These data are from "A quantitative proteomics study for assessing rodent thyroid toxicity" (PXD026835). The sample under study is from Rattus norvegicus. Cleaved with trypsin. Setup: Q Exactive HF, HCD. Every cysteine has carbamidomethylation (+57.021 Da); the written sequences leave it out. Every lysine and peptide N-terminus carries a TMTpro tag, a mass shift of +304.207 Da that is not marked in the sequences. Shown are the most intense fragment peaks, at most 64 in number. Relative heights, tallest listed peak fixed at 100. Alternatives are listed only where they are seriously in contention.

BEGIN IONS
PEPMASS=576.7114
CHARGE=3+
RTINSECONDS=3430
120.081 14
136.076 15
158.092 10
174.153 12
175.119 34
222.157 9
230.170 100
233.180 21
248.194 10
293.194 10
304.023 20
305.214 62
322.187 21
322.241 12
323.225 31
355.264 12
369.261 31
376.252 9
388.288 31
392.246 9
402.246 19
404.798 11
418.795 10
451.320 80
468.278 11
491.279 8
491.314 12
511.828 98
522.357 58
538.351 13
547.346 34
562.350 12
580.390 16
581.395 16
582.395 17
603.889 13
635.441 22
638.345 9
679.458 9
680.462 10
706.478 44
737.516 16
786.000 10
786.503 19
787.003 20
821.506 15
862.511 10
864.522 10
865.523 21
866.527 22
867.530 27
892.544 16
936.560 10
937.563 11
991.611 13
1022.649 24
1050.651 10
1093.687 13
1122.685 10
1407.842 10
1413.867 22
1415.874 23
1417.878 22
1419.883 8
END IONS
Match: KVADALAK
How sure: very strong, 99%
Elemental formula: C60[13C]21H141N13[15N]6O20
Error: -0.2 ppm
Explained intensity: 40%
Backbone bonds with an ion: 7 of 7
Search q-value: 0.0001
Measured neutral mass: 1727.112 Da
Annotated peaks: 305.21 whole tag | 369.26 b1(2+) | 418.80 b2(2+) | 451.32 y1 | 511.83 b4(2+) | 522.36 y2 | 547.35 b5(2+) | 603.89 b6(2+) | 635.44 y3 | 706.48 y4 | 737.52 b1 | 821.51 y5 | 892.54 y6 | 991.61 y7 | 1022.65 b4 | 1093.69 b5